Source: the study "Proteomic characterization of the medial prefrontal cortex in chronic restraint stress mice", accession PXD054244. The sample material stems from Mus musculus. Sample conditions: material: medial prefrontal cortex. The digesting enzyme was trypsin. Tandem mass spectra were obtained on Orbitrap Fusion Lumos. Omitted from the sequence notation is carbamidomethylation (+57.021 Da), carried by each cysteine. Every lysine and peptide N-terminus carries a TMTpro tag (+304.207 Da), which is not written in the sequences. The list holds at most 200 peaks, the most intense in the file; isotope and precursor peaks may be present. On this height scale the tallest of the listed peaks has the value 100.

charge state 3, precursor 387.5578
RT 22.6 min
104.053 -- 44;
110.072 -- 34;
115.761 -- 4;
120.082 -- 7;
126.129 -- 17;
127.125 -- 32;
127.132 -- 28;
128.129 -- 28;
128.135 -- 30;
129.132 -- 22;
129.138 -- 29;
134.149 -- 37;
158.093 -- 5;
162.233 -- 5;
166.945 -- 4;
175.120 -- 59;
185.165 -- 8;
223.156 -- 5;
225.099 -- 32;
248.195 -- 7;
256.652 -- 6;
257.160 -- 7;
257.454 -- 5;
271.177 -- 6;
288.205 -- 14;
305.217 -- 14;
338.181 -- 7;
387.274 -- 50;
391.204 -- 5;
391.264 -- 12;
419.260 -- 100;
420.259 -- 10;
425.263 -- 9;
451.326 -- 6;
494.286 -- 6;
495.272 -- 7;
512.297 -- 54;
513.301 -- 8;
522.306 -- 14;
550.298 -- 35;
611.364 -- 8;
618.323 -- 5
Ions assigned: 104.053 Imm-M; 110.072 Imm-H; 126.129 reporter ion; 127.125 reporter ion; 127.132 reporter ion; 128.129 reporter ion; 128.135 reporter ion; 129.132 reporter ion; 129.138 reporter ion; 134.149 reporter ion; 158.093 y1-NH3; 175.120 y1; 225.099 int. SH; 256.652 y4++; 271.177 y2-NH3; 288.205 y2; 305.217 whole tag; 338.181 int. SHL; 391.264 a1; 419.260 b1; 420.259 b1 13C; 425.263 y3; 494.286 y4-H2O; 495.272 y4-NH3; 512.297 y4; 513.301 y4 13C; 522.306 a2; 550.298 b2; 611.364 y5
Best hit: NMVSHLR
ID confidence: 99%
PTMs: only the fixed ones; Chemical formula: C43[13C]7H86N14[15N]2O13S; Calculated monoisotopic mass: 1159.6457 Da; Precursor mass error: +5.1 ppm; Matched intensity: 86%; From protein: Girdin (Ccdc88a, Q5SNZ0); Protein positions: 192-198; Order not fixed by the main ion series: none